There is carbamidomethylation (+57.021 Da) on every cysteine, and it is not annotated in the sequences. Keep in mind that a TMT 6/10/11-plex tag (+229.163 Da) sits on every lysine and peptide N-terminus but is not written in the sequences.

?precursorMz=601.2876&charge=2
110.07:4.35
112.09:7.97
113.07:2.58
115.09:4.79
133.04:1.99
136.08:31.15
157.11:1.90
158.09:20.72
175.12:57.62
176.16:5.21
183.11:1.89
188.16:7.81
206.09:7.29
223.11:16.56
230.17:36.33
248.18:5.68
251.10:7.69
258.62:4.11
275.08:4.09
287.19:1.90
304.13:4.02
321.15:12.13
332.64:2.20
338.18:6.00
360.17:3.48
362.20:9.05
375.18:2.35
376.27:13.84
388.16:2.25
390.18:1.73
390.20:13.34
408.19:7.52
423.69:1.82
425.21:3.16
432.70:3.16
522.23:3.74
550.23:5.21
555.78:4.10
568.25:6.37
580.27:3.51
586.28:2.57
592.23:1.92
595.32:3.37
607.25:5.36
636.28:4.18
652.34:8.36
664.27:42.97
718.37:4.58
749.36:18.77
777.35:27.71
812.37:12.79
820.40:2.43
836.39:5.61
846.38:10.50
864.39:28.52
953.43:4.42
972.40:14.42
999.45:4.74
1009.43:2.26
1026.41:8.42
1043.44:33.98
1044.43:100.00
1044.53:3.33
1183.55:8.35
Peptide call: CCGGISYR 99%
Chemical formula: C46[13C]4H81N14[15N]O15S2 | Calculated monoisotopic mass: 1200.5583 Da | Backbone bonds with an ion: 7 of 7 | Protein: Non-haem dioxygenase N-terminal domain-containing protein (NEMVEDRAFT_v1g219987, A7SZI3) | Location: 351-358 | Organism: Nematostella vectensis
Ions assigned:
m/z 112.09: Imm-R-NH3
m/z 133.04: Imm-C(cam)
m/z 136.08: Imm-Y
m/z 157.11: y1-H2O
m/z 158.09: y1-NH3
m/z 175.12: y1
m/z 223.11: internal-SY-CO
m/z 230.17: tag ion
m/z 251.10: internal-SY
m/z 275.08: internal-CGG
m/z 321.15: y2-NH3
m/z 338.18: y2
m/z 362.20: a1
m/z 388.16: internal-CGGI
m/z 390.20: b1
m/z 408.19: y3-NH3
m/z 425.21: y3
m/z 522.23: a2
m/z 550.23: b2
m/z 595.32: y5
m/z 607.25: b3
m/z 636.28: a4
m/z 652.34: y6
m/z 664.27: b4
m/z 749.36: a5
m/z 777.35: b5
m/z 812.37: y7
m/z 836.39: a6
m/z 846.38: b6-H2O
m/z 864.39: b6
m/z 1009.43: b7-H2O

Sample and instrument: The origin of the sample is Nematostella vectensis. Experimental condition: material: decellularized mesoglea (extracellular matrix). Enzymatic digestion was performed using trypsin. Mass spectrometer used: Q Exactive.